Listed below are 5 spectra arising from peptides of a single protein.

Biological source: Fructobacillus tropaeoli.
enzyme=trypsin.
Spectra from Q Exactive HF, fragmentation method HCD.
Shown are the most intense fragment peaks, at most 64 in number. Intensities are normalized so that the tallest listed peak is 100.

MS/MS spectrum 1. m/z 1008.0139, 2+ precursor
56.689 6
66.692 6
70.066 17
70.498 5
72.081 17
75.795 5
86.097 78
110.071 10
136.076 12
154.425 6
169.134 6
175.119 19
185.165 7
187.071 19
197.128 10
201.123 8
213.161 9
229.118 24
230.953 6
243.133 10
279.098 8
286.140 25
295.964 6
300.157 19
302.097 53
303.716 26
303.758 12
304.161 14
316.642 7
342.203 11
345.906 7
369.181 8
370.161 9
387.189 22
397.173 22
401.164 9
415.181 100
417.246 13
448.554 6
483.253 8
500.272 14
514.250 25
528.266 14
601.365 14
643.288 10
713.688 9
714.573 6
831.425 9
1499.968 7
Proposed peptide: IDGEIVELDTVDDLALER
Match probability: 99%
Lower-ranked matches: none found
Labelled peaks:
56.689 6 n/a
66.692 6 n/a
70.066 17 n/a
70.498 5 n/a
72.081 17 imm. V
75.795 5 n/a
86.097 78 imm. L/I
110.071 10 n/a
136.076 12 n/a
154.425 6 n/a
169.134 6 n/a
175.119 19 y1
185.165 7 internal-IV-CO
187.071 19 internal-GE
197.128 10 n/a
201.123 8 a2
213.161 9 internal-IV
229.118 24 b2
230.953 6 n/a
243.133 10 internal-EI
279.098 8 n/a
286.140 25 b3
295.964 6 n/a
300.157 19 internal-GEI
302.097 53 internal-DGE
303.716 26 n/a
303.758 12 n/a
304.161 14 y2
316.642 7 n/a
342.203 11 internal-EIV
345.906 7 n/a
369.181 8 n/a
370.161 9 n/a
387.189 22 a4
397.173 22 b4-H2O
401.164 9 n/a
415.181 100 b4
417.246 13 y3
448.554 6 n/a
483.253 8 n/a
500.272 14 a5
514.250 25 n/a
528.266 14 b5
601.365 14 y5
643.288 10 n/a
713.688 9 n/a
714.573 6 n/a
831.425 9 y7
1499.968 7 n/a

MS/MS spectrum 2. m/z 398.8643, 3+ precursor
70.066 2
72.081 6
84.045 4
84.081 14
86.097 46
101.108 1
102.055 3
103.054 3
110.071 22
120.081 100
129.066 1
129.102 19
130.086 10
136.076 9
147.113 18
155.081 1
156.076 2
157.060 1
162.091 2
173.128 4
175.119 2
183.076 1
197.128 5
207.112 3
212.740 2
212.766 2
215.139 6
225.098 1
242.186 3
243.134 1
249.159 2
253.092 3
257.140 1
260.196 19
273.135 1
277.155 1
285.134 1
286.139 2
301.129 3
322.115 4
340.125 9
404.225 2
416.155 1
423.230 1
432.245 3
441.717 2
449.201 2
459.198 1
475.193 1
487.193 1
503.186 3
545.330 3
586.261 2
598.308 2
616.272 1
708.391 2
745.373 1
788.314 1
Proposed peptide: FSDHYLGDLK
Match probability: 99%
Lower-ranked matches: none found
Labelled peaks:
70.066 2 n/a
72.081 6 n/a
84.045 4 n/a
84.081 14 imm. K-NH3
86.097 46 imm. L/I
101.108 1 imm. K
102.055 3 n/a
103.054 3 n/a
110.071 22 imm. H
120.081 100 imm. F
129.066 1 n/a
129.102 19 y1-H2O
130.086 10 y1-NH3
136.076 9 imm. Y
147.113 18 y1
155.081 1 n/a
156.076 2 n/a
157.060 1 n/a
162.091 2 n/a
173.128 4 n/a
175.119 2 n/a
183.076 1 n/a
197.128 5 n/a
207.112 3 a2
212.740 2 n/a
212.766 2 n/a
215.139 6 n/a
225.098 1 internal-DH-CO
242.186 3 y2-H2O
243.134 1 n/a
249.159 2 internal-YL-CO
253.092 3 internal-DH
257.140 1 n/a
260.196 19 y2
273.135 1 internal-HY-CO
277.155 1 internal-YL
285.134 1 n/a
286.139 2 internal-LGD
301.129 3 internal-HY
322.115 4 internal-SDH-H2O
340.125 9 internal-SDH
404.225 2 n/a
416.155 1 internal-DHY
423.230 1 y7++
432.245 3 y4
441.717 2 n/a
449.201 2 internal-YLGD
459.198 1 a4
475.193 1 n/a
487.193 1 b4
503.186 3 internal-SDHY
545.330 3 y5
586.261 2 n/a
598.308 2 n/a
616.272 1 n/a
708.391 2 y6
745.373 1 n/a
788.314 1 n/a

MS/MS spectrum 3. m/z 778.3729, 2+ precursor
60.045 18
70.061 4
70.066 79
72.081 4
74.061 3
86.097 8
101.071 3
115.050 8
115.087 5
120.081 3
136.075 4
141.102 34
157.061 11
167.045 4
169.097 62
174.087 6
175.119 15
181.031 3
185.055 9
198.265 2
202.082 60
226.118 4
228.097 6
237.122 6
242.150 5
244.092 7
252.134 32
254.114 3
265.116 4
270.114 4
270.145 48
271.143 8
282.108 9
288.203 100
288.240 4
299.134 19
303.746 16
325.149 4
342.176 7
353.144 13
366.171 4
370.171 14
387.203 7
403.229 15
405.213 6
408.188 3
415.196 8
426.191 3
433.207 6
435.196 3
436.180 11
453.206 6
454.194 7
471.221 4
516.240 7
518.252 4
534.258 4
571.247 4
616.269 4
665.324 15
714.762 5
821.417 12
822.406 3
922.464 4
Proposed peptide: SNPATYTGVFDDIR
Match probability: 99%
Lower-ranked matches: none found
Labelled peaks:
60.045 18 a1
70.061 4 n/a
70.066 79 imm. P
72.081 4 imm. V
74.061 3 imm. T
86.097 8 imm. L/I
101.071 3 n/a
115.050 8 n/a
115.087 5 n/a
120.081 3 imm. F
136.075 4 imm. Y
141.102 34 internal-PA-CO
157.061 11 n/a
167.045 4 n/a
169.097 62 internal-PA
174.087 6 a2
175.119 15 y1
181.031 3 n/a
185.055 9 b2-NH3
198.265 2 n/a
202.082 60 b2
226.118 4 n/a
228.097 6 n/a
237.122 6 internal-TY-CO
242.150 5 n/a
244.092 7 n/a
252.134 32 internal-PAT-H2O
254.114 3 n/a
265.116 4 internal-TY
270.114 4 n/a
270.145 48 internal-PAT
271.143 8 a3
282.108 9 b3-NH3
288.203 100 y2
288.240 4 n/a
299.134 19 b3
303.746 16 n/a
325.149 4 n/a
342.176 7 a4
353.144 13 b4-NH3
366.171 4 n/a
370.171 14 b4
387.203 7 n/a
403.229 15 y3
405.213 6 internal-TGVF
408.188 3 n/a
415.196 8 n/a
426.191 3 n/a
433.207 6 internal-PATY
435.196 3 n/a
436.180 11 n/a
453.206 6 b5-H2O
454.194 7 b5-NH3
471.221 4 b5
516.240 7 n/a
518.252 4 y4
534.258 4 y9-H2O++
571.247 4 n/a
616.269 4 b6-H2O
665.324 15 y5
714.762 5 n/a
821.417 12 y7
822.406 3 n/a
922.464 4 y8

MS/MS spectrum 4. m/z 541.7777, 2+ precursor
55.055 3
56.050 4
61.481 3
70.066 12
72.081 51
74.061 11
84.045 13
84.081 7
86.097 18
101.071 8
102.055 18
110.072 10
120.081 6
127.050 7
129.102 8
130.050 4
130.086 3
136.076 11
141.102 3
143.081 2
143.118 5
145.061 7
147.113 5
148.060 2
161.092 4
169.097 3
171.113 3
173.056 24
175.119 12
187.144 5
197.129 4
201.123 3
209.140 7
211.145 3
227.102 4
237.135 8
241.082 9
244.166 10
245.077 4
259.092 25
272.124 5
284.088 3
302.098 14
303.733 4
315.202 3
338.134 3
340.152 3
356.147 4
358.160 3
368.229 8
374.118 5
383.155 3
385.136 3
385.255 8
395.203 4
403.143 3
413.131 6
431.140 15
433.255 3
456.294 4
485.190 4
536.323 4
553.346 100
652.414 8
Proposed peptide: GDEEVPAPLR
Match probability: 99%
Lower-ranked matches: none found
Labelled peaks:
55.055 3 n/a
56.050 4 n/a
61.481 3 n/a
70.066 12 imm. P
72.081 51 imm. V
74.061 11 n/a
84.045 13 imm. E-H2O
84.081 7 n/a
86.097 18 imm. L/I
101.071 8 n/a
102.055 18 imm. E
110.072 10 n/a
120.081 6 n/a
127.050 7 n/a
129.102 8 n/a
130.050 4 n/a
130.086 3 n/a
136.076 11 n/a
141.102 3 internal-PA-CO
143.081 2 n/a
143.118 5 n/a
145.061 7 a2
147.113 5 n/a
148.060 2 n/a
161.092 4 n/a
169.097 3 internal-PA
171.113 3 n/a
173.056 24 b2
175.119 12 y1
187.144 5 n/a
197.129 4 internal-VP
201.123 3 n/a
209.140 7 n/a
211.145 3 internal-PL
227.102 4 n/a
237.135 8 n/a
241.082 9 internal-EE-H2O
244.166 10 n/a
245.077 4 internal-DE
259.092 25 internal-EE
272.124 5 n/a
284.088 3 b3-H2O
302.098 14 b3
303.733 4 n/a
315.202 3 n/a
338.134 3 n/a
340.152 3 internal-EEV-H2O
356.147 4 n/a
358.160 3 internal-EEV
368.229 8 y3-NH3
374.118 5 internal-DEE
383.155 3 n/a
385.136 3 n/a
385.255 8 y3
395.203 4 n/a
403.143 3 a4
413.131 6 b4-H2O
431.140 15 b4
433.255 3 n/a
456.294 4 y4
485.190 4 n/a
536.323 4 y5-NH3
553.346 100 y5
652.414 8 y6

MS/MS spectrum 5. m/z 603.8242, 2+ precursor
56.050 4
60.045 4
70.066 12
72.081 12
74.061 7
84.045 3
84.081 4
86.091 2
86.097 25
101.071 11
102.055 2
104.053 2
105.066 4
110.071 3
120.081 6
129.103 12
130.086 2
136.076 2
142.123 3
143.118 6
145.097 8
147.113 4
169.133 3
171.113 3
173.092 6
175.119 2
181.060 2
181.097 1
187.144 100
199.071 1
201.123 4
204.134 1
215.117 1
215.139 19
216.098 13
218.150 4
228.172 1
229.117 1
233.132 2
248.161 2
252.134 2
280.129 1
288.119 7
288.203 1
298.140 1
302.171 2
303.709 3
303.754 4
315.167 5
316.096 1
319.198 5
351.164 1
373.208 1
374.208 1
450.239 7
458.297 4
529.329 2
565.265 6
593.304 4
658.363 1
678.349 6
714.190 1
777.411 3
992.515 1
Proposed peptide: TISQVLDMTAK
Match probability: 99%
Lower-ranked matches: none found
Labelled peaks:
56.050 4 n/a
60.045 4 imm. S
70.066 12 n/a
72.081 12 imm. V
74.061 7 a1
84.045 3 imm. Q-NH3
84.081 4 imm. K-NH3
86.091 2 n/a
86.097 25 imm. L/I
101.071 11 imm. Q
102.055 2 n/a
104.053 2 imm. M
105.066 4 n/a
110.071 3 n/a
120.081 6 n/a
129.103 12 y1-H2O
130.086 2 y1-NH3
136.076 2 n/a
142.123 3 n/a
143.118 6 n/a
145.097 8 internal-TA-CO
147.113 4 y1
169.133 3 n/a
171.113 3 n/a
173.092 6 internal-TA
175.119 2 n/a
181.060 2 n/a
181.097 1 n/a
187.144 100 a2
199.071 1 n/a
201.123 4 y2-NH3
204.134 1 n/a
215.117 1 n/a
215.139 19 b2
216.098 13 internal-SQ
218.150 4 y2
228.172 1 n/a
229.117 1 internal-LD
233.132 2 n/a
248.161 2 n/a
252.134 2 n/a
280.129 1 n/a
288.119 7 n/a
288.203 1 n/a
298.140 1 n/a
302.171 2 b3
303.709 3 n/a
303.754 4 n/a
315.167 5 internal-SQV
316.096 1 n/a
319.198 5 y3
351.164 1 n/a
373.208 1 n/a
374.208 1 n/a
450.239 7 y4
458.297 4 n/a
529.329 2 n/a
565.265 6 y5
593.304 4 n/a
658.363 1 n/a
678.349 6 y6
714.190 1 n/a
777.411 3 y7
992.515 1 y9

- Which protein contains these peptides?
  UvrABC system protein A (uvrA, A0ABN9YX64).

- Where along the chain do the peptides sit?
  IDGEIVELDTVDDLALER (181-198), GDEEVPAPLR (244-253), FSDHYLGDLK (254-263), SNPATYTGVFDDIR (705-718), TISQVLDMTAK (790-800).

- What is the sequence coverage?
  Covered residues: 63/962 (7%).